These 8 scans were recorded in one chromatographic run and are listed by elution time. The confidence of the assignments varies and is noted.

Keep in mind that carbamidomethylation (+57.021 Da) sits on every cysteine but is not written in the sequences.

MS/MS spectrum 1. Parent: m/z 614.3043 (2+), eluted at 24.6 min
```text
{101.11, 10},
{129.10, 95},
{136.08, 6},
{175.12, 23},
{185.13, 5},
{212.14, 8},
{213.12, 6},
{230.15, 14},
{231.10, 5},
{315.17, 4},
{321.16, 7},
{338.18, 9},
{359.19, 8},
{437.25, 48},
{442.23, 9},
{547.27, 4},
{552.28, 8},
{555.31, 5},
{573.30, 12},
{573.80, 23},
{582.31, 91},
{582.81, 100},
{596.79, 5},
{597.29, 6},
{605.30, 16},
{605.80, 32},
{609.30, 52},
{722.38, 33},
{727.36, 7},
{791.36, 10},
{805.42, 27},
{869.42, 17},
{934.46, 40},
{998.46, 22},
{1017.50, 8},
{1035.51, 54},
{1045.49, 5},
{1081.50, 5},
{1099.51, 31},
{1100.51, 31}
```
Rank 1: KTEM[Oxidation]LGDVYR
Reliability: favoured
Fragment annotation:
```text
{101.11, 10} <a1+>,
{129.10, 95} <?>,
{136.08, 6} <Y immonium>,
{175.12, 23} <y1+>,
{185.13, 5} <?>,
{212.14, 8} <b2-H2O+>,
{213.12, 6} <b2-NH3+>,
{230.15, 14} <b2+>,
{231.10, 5} <internal TE>,
{315.17, 4} <?>,
{321.16, 7} <y2-NH3+>,
{338.18, 9} <y2+>,
{359.19, 8} <b3+>,
{437.25, 48} <y3+>,
{442.23, 9} <b4-CH4SO+>,
{547.27, 4} <?>,
{552.28, 8} <y4+>,
{555.31, 5} <b5-CH4SO+>,
{573.30, 12} <?>,
{573.80, 23} <?>,
{582.31, 91} <parent-CH4SO++>,
{582.81, 100} <parent-CH4SO++ 13C>,
{596.79, 5} <?>,
{597.29, 6} <?>,
{605.30, 16} <parent-H2O++>,
{605.80, 32} <parent-NH3++>,
{609.30, 52} <y5+>,
{722.38, 33} <y6+>,
{727.36, 7} <b7-CH4SO+>,
{791.36, 10} <b7+>,
{805.42, 27} <y7-CH4SO+>,
{869.42, 17} <y7+>,
{934.46, 40} <y8-CH4SO+>,
{998.46, 22} <y8+>,
{1017.50, 8} <?>,
{1035.51, 54} <y9-CH4SO+>,
{1045.49, 5} <?>,
{1081.50, 5} <y9-H2O+>,
{1099.51, 31} <y9+>,
{1100.51, 31} <y9+ 13C>
```

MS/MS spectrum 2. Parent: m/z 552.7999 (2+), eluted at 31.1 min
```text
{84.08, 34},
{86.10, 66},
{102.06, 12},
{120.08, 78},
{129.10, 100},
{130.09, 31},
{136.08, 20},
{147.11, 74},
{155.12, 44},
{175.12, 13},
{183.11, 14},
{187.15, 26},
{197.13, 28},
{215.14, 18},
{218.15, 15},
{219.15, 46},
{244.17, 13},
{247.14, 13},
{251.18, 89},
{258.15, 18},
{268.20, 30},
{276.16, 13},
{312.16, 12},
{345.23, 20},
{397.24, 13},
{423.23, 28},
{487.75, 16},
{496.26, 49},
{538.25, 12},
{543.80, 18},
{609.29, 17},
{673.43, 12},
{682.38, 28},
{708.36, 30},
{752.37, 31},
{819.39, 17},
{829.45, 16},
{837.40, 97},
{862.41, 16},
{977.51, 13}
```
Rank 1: [Delta:H(2)C(2)]-LKEVADFEK
Reliability: probable
Precursor mass error: -0.9 ppm
Bonds covered: 7 of 8
Residues the ladder does not order: L1-K2
Fragment annotation:
```text
{84.08, 34} <K-NH3 immonium>,
{86.10, 66} <L/I immonium>,
{102.06, 12} <E immonium>,
{120.08, 78} <F immonium>,
{129.10, 100} <y1-H2O+>,
{130.09, 31} <y1-NH3+>,
{136.08, 20} <?>,
{147.11, 74} <y1+>,
{155.12, 44} <?>,
{175.12, 13} <?>,
{183.11, 14} <?>,
{187.15, 26} <?>,
{197.13, 28} <?>,
{215.14, 18} <?>,
{218.15, 15} <?>,
{219.15, 46} <?>,
{244.17, 13} <?>,
{247.14, 13} <?>,
{251.18, 89} <b2-NH3+>,
{258.15, 18} <y2-H2O+>,
{268.20, 30} <b2+>,
{276.16, 13} <y2+>,
{312.16, 12} <?>,
{345.23, 20} <?>,
{397.24, 13} <b3+>,
{423.23, 28} <y3+>,
{487.75, 16} <?>,
{496.26, 49} <?>,
{538.25, 12} <y4+>,
{543.80, 18} <parent-H2O++>,
{609.29, 17} <y5+>,
{673.43, 12} <?>,
{682.38, 28} <b6+>,
{708.36, 30} <y6+>,
{752.37, 31} <?>,
{819.39, 17} <y7-H2O+>,
{829.45, 16} <b7+>,
{837.40, 97} <y7+>,
{862.41, 16} <?>,
{977.51, 13} <?>
```

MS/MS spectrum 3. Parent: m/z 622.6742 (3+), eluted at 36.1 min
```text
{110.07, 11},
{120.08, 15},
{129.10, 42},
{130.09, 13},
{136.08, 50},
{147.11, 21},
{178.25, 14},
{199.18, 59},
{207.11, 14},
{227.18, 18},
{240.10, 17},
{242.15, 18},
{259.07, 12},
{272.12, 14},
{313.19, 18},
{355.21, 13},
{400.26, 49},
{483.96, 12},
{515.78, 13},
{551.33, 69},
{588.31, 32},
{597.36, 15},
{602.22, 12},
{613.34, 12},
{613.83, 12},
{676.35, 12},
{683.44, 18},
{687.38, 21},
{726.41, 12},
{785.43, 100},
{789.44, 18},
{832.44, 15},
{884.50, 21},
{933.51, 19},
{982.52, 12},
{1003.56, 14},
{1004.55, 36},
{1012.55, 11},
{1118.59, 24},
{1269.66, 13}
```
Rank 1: LIE[Methyl]QVEQQVYAPVHAK
Reliability: probable
Precursor mass error: -2.1 ppm
Bonds covered: 9 of 15
Residues the ladder does not order: E3-V5, Y10-A11, P12-V13, H14-A15
Fragment annotation:
```text
{110.07, 11} <H immonium>,
{120.08, 15} <?>,
{129.10, 42} <y1-H2O+>,
{130.09, 13} <y1-NH3+>,
{136.08, 50} <Y immonium>,
{147.11, 21} <y1+>,
{178.25, 14} <?>,
{199.18, 59} <a2+>,
{207.11, 14} <?>,
{227.18, 18} <b2+>,
{240.10, 17} <?>,
{242.15, 18} <?>,
{259.07, 12} <?>,
{272.12, 14} <internal E[Methyl]Q>,
{313.19, 18} <?>,
{355.21, 13} <y3+>,
{400.26, 49} <?>,
{483.96, 12} <?>,
{515.78, 13} <?>,
{551.33, 69} <y5+>,
{588.31, 32} <?>,
{597.36, 15} <b5+>,
{602.22, 12} <?>,
{613.34, 12} <?>,
{613.83, 12} <?>,
{676.35, 12} <y12-NH3++>,
{683.44, 18} <?>,
{687.38, 21} <?>,
{726.41, 12} <b6+>,
{785.43, 100} <y7+>,
{789.44, 18} <?>,
{832.44, 15} <?>,
{884.50, 21} <y8+>,
{933.51, 19} <parent++>,
{982.52, 12} <b8+>,
{1003.56, 14} <?>,
{1004.55, 36} <?>,
{1012.55, 11} <y9+>,
{1118.59, 24} <?>,
{1269.66, 13} <y11+>
```

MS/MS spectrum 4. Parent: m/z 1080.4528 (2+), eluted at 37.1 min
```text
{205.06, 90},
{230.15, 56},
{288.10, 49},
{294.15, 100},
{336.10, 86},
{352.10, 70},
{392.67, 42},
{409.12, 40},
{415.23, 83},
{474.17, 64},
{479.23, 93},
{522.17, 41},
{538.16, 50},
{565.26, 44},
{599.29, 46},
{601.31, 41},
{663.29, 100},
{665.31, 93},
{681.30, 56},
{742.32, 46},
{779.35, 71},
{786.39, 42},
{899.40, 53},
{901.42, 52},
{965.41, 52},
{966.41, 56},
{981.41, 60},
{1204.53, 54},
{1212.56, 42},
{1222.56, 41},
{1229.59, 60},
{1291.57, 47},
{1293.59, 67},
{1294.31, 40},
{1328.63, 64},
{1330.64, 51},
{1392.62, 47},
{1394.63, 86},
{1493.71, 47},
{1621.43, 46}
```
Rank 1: M[Dioxidation]GMGEEVTSQIDANWGQM[Oxidation]K
Reliability: uncertain
Close rivals: MGM[Dioxidation]GEEVTSQIDANWGQM[Oxidation]K - uncertain
The peaks do not settle the modification site.
Fragment annotation for the leading candidate:
```text
{205.06, 90} <?>,
{230.15, 56} <y2-CH4SO+>,
{288.10, 49} <?>,
{294.15, 100} <y2+>,
{336.10, 86} <?>,
{352.10, 70} <b3+>,
{392.67, 42} <?>,
{409.12, 40} <b4+>,
{415.23, 83} <y4-CH4SO+>,
{474.17, 64} <?>,
{479.23, 93} <y4+>,
{522.17, 41} <?>,
{538.16, 50} <b5+>,
{565.26, 44} <?>,
{599.29, 46} <?>,
{601.31, 41} <y5-CH4SO+>,
{663.29, 100} <?>,
{665.31, 93} <y5+>,
{681.30, 56} <?>,
{742.32, 46} <?>,
{779.35, 71} <y6+>,
{786.39, 42} <y7-CH4SO+>,
{899.40, 53} <?>,
{901.42, 52} <y8-CH4SO+>,
{965.41, 52} <y8+>,
{966.41, 56} <?>,
{981.41, 60} <?>,
{1204.53, 54} <?>,
{1212.56, 42} <?>,
{1222.56, 41} <?>,
{1229.59, 60} <y11-CH4SO+>,
{1291.57, 47} <?>,
{1293.59, 67} <y11+>,
{1294.31, 40} <?>,
{1328.63, 64} <?>,
{1330.64, 51} <y12-CH4SO+>,
{1392.62, 47} <?>,
{1394.63, 86} <y12+>,
{1493.71, 47} <y13+>,
{1621.43, 46} <?>
```

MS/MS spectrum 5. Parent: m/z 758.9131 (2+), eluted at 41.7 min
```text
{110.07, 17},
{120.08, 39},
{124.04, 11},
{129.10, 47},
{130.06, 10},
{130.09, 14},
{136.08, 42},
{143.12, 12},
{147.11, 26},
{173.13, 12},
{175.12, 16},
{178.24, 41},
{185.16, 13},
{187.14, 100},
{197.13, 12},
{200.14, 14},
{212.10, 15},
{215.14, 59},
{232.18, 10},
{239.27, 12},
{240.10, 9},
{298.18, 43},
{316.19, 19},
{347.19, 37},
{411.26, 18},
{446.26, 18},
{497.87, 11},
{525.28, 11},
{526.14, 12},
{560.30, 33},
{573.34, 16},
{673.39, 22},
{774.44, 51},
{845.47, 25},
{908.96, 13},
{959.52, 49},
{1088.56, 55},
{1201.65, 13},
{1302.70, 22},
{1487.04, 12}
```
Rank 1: TLTLENATINVGE[Methyl]K
Reliability: probable
Precursor mass error: -1.8 ppm
Bonds covered: 11 of 13
Residues the ladder does not order: T1-L2, G12-E13
Fragment annotation:
```text
{110.07, 17} <?>,
{120.08, 39} <?>,
{124.04, 11} <?>,
{129.10, 47} <y1-H2O+>,
{130.06, 10} <?>,
{130.09, 14} <y1-NH3+>,
{136.08, 42} <?>,
{143.12, 12} <?>,
{147.11, 26} <y1+>,
{173.13, 12} <?>,
{175.12, 16} <?>,
{178.24, 41} <?>,
{185.16, 13} <?>,
{187.14, 100} <a2+>,
{197.13, 12} <b2-H2O+>,
{200.14, 14} <?>,
{212.10, 15} <?>,
{215.14, 59} <b2+>,
{232.18, 10} <?>,
{239.27, 12} <?>,
{240.10, 9} <?>,
{298.18, 43} <b3-H2O+>,
{316.19, 19} <b3+>,
{347.19, 37} <y3+>,
{411.26, 18} <b4-H2O+>,
{446.26, 18} <y4+>,
{497.87, 11} <?>,
{525.28, 11} <?>,
{526.14, 12} <?>,
{560.30, 33} <y5+>,
{573.34, 16} <?>,
{673.39, 22} <y6+>,
{774.44, 51} <y7+>,
{845.47, 25} <y8+>,
{908.96, 13} <?>,
{959.52, 49} <y9+>,
{1088.56, 55} <y10+>,
{1201.65, 13} <y11+>,
{1302.70, 22} <y12+>,
{1487.04, 12} <?>
```

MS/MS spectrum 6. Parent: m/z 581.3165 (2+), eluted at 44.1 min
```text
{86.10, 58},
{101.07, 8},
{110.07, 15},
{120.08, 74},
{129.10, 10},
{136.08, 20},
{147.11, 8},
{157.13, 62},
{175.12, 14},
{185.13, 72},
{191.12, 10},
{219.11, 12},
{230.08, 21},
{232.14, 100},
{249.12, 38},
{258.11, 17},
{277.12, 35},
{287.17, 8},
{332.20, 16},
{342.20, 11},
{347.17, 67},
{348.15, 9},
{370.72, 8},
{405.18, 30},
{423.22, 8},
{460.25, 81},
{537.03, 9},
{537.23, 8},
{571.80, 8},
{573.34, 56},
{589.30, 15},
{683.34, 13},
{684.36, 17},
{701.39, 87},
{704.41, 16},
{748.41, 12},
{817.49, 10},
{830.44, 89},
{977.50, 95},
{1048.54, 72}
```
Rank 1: IAFEQILN[Deamidated]GR
Reliability: secure
Precursor mass error: -0.5 ppm
Bonds covered: 9 of 9
Residues the ladder does not order: none
Fragment annotation:
```text
{86.10, 58} <L/I immonium>,
{101.07, 8} <Q immonium>,
{110.07, 15} <?>,
{120.08, 74} <F immonium>,
{129.10, 10} <?>,
{136.08, 20} <?>,
{147.11, 8} <?>,
{157.13, 62} <a2+>,
{175.12, 14} <y1+>,
{185.13, 72} <b2+>,
{191.12, 10} <internal AF-CO>,
{219.11, 12} <internal AF>,
{230.08, 21} <?>,
{232.14, 100} <y2+>,
{249.12, 38} <internal FE-CO>,
{258.11, 17} <internal EQ>,
{277.12, 35} <internal FE>,
{287.17, 8} <y5++>,
{332.20, 16} <b3+>,
{342.20, 11} <?>,
{347.17, 67} <y3+>,
{348.15, 9} <internal AFE>,
{370.72, 8} <?>,
{405.18, 30} <internal FEQ>,
{423.22, 8} <?>,
{460.25, 81} <y4+>,
{537.03, 9} <?>,
{537.23, 8} <?>,
{571.80, 8} <?>,
{573.34, 56} <y5+>,
{589.30, 15} <b5+>,
{683.34, 13} <?>,
{684.36, 17} <?>,
{701.39, 87} <y6+>,
{704.41, 16} <?>,
{748.41, 12} <?>,
{817.49, 10} <?>,
{830.44, 89} <y7+>,
{977.50, 95} <y8+>,
{1048.54, 72} <y9+>
```

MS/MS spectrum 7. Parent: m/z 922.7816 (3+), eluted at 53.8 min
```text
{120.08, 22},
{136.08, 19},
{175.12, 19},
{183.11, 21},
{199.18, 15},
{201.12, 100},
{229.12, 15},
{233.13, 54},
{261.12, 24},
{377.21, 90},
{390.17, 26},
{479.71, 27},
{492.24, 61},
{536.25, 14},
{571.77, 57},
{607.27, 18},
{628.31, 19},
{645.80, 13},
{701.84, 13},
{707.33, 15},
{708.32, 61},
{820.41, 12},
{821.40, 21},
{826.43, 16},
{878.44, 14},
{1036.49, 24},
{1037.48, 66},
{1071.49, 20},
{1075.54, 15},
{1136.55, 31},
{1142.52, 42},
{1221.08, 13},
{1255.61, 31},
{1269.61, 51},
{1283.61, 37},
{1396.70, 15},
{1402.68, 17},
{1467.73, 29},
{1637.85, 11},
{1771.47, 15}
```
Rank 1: EVPYEGYGPHGIAIFVDTLTDN[Deamidated]TTR
Reliability: secure
Precursor mass error: +1.6 ppm
Bonds covered: 14 of 24
Residues the ladder does not order: E1-V2, Y4-H10, G11-I12, D17-T18
Fragment annotation:
```text
{120.08, 22} <F immonium>,
{136.08, 19} <Y immonium>,
{175.12, 19} <y1+>,
{183.11, 21} <?>,
{199.18, 15} <?>,
{201.12, 100} <a2+>,
{229.12, 15} <b2+>,
{233.13, 54} <internal PY-CO>,
{261.12, 24} <internal PY>,
{377.21, 90} <y3+>,
{390.17, 26} <internal PYE>,
{479.71, 27} <?>,
{492.24, 61} <y4+>,
{536.25, 14} <?>,
{571.77, 57} <?>,
{607.27, 18} <y5+>,
{628.31, 19} <?>,
{645.80, 13} <?>,
{701.84, 13} <?>,
{707.33, 15} <?>,
{708.32, 61} <y6+>,
{820.41, 12} <?>,
{821.40, 21} <y7+>,
{826.43, 16} <?>,
{878.44, 14} <?>,
{1036.49, 24} <?>,
{1037.48, 66} <y9+>,
{1071.49, 20} <?>,
{1075.54, 15} <?>,
{1136.55, 31} <y10+>,
{1142.52, 42} <?>,
{1221.08, 13} <y22++>,
{1255.61, 31} <?>,
{1269.61, 51} <y23++>,
{1283.61, 37} <y11+>,
{1396.70, 15} <y12+>,
{1402.68, 17} <?>,
{1467.73, 29} <y13+>,
{1637.85, 11} <y15+>,
{1771.47, 15} <?>
```

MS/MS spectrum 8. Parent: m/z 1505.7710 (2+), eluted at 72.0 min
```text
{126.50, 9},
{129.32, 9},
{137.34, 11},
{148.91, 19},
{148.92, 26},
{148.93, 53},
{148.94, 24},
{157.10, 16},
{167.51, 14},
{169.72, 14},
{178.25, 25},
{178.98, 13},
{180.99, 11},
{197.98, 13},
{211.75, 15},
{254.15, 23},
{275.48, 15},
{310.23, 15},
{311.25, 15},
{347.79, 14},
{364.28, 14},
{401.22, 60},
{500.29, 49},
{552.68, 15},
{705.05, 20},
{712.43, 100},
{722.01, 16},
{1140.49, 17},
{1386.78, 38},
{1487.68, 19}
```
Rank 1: [Delta:H(2)C(2)]-LNFVYADETFNGNIPYLMAVPQALVGK
Reliability: uncertain
Fragment annotation:
```text
{126.50, 9} <?>,
{129.32, 9} <?>,
{137.34, 11} <?>,
{148.91, 19} <?>,
{148.92, 26} <?>,
{148.93, 53} <?>,
{148.94, 24} <?>,
{157.10, 16} <?>,
{167.51, 14} <?>,
{169.72, 14} <?>,
{178.25, 25} <?>,
{178.98, 13} <?>,
{180.99, 11} <?>,
{197.98, 13} <?>,
{211.75, 15} <?>,
{254.15, 23} <b2+>,
{275.48, 15} <?>,
{310.23, 15} <?>,
{311.25, 15} <?>,
{347.79, 14} <?>,
{364.28, 14} <?>,
{401.22, 60} <b3+>,
{500.29, 49} <b4+>,
{552.68, 15} <?>,
{705.05, 20} <?>,
{712.43, 100} <y7+>,
{722.01, 16} <?>,
{1140.49, 17} <?>,
{1386.78, 38} <y13+>,
{1487.68, 19} <?>
```

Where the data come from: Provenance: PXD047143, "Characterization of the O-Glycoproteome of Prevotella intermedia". Sample from Prevotella intermedia ATCC 25611 = DSM 20706. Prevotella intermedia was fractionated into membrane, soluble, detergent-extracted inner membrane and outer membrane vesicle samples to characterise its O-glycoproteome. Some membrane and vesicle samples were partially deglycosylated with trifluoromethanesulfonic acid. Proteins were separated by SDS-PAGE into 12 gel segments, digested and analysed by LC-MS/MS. Proteins were digested with trypsin. Measured on Orbitrap Fusion Lumos.